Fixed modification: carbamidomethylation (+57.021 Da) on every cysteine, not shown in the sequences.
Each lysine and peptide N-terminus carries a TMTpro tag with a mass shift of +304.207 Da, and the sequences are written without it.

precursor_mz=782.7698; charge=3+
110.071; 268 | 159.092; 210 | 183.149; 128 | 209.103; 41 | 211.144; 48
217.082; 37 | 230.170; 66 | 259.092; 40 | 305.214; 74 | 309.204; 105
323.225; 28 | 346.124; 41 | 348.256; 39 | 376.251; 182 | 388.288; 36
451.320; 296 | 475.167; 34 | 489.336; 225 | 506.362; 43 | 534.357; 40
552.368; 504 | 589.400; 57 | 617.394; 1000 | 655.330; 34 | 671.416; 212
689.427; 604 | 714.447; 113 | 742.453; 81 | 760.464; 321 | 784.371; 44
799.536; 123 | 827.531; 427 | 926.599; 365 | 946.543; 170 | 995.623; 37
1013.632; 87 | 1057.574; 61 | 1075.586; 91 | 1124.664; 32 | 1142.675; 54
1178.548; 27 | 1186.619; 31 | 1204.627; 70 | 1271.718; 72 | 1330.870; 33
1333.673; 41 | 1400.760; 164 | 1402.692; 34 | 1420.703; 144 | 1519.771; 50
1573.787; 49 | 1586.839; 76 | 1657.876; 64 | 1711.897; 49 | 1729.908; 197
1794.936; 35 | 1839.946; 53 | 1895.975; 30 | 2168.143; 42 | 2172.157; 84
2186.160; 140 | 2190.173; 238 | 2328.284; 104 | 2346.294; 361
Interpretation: ALQPIVSEEEWAHTK
Chance of being right: 99%
Elemental formula: C94[13C]14H170N22[15N]4O31 | Monoisotopic mass: 2345.2876 Da | Cleavages seen: 14 of 14 | Protein match: Carnitine O-acetyltransferase (Crat, Q704S8) | Order not fixed by the main ion series: none
Peaks accounted for: H immonium at 110.07 | W immonium at 159.09 | internal PI-CO at 183.15 | internal AH at 209.10 | internal PI at 211.14 | internal SE at 217.08 | internal EE at 259.09 | tag ion at 305.21 | internal SEE at 346.12 | a1 at 348.26 | b1 at 376.25 | y1 at 451.32 | internal SEEE at 475.17 | b2 at 489.34 | y2-H2O at 534.36 | y2 at 552.37 | a3 at 589.40 | b3 at 617.39 | internal PIVSEE at 655.33 | y3-H2O at 671.42 | y3 at 689.43 | b4 at 714.45 | y4-H2O at 742.45 | y4 at 760.46 | a5 at 799.54 | b5 at 827.53 | b6 at 926.60 | y5 at 946.54 | b7-H2O at 995.62 | b7 at 1013.63 | y6-H2O at 1057.57 | y6 at 1075.59 | b8-H2O at 1124.66 | b8 at 1142.68 | y7-H2O at 1186.62 | y7 at 1204.63 | b9 at 1271.72 | y8 at 1333.67 | b10 at 1400.76 | y9-H2O at 1402.69 | y9 at 1420.70 | y10 at 1519.77 | b11 at 1586.84 | b12 at 1657.88 | y12-H2O at 1711.90 | y12 at 1729.91 | b13 at 1794.94 | y13-H2O at 1839.95 | b14 at 1895.98 | precursor at 2346.29

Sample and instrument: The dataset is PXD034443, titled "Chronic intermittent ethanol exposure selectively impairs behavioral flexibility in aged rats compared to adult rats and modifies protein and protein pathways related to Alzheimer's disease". organism=Rattus norvegicus. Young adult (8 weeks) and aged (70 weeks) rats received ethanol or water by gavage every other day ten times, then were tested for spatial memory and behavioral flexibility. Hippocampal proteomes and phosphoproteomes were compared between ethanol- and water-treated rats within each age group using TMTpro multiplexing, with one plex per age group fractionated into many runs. Recorded for this sample: material: hippocampus; time: young adult (8 weeks old at start); tmt mix: ethanol gavage and water gavage rats; fraction: 1. The digesting enzyme was trypsin. The measurements were made on Q Exactive HF.